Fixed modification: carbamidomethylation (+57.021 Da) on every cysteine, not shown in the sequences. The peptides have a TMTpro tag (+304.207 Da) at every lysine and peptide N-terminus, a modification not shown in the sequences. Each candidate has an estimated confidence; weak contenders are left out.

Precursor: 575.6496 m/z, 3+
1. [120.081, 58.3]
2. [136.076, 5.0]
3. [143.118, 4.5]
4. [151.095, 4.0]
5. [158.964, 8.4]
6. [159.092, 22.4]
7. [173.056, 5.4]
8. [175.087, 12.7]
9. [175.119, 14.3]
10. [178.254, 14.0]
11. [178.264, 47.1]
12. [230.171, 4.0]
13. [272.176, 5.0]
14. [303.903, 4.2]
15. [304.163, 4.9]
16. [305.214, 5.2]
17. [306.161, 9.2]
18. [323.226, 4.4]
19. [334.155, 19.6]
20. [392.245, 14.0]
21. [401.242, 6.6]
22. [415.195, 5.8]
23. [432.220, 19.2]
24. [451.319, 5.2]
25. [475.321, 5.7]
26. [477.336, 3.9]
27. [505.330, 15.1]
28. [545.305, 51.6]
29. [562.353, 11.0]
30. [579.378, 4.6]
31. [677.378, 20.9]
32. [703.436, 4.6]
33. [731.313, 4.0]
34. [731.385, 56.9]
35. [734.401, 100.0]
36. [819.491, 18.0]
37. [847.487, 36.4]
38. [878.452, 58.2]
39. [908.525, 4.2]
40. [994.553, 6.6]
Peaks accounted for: 175.119 -> y1 +R | 304.163 -> y2 +E | 432.220 -> y3 +Q | 545.305 -> y4 +I | 731.385 -> y5 +W | 878.452 -> y6 +F | 392.245 -> b1 +S | 505.330 -> b2 +L | 562.353 -> b3 +G | 677.378 -> b4 +D | 734.401 -> b5 +G | 847.487 -> b6 +I | 994.553 -> b7 +F | 415.195 -> y3-NH3 | 477.336 -> a2 | 819.491 -> a6 | 173.056 -> int. GD | 306.161 -> int. FW-CO | 334.155 -> int. FW | 120.081 -> imm. F | 159.092 -> imm. W | 305.214 -> whole tag
Candidates:
  SLGDGIFWIQER (0.99)
PTMs: only the fixed ones
Chemical formula: C73[13C]7H122N18[15N]2O22
Calculated monoisotopic mass: 1723.9218 Da
Mass error: +3.0 ppm
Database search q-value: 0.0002
Protein match: Acyl-coenzyme A thioesterase MBLAC2 (Mblac2, Q8BL86)
Position in protein: 11-22
Species: Mus musculus
Observed mass: 1723.927 Da

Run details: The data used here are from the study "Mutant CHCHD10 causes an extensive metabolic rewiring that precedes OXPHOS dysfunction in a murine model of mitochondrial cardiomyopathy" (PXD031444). The sample was prepared from Mus musculus. Conditions of this sample: material: heart. The protease used was trypsin. Instrument: Orbitrap Fusion Lumos; fragmentation: HCD.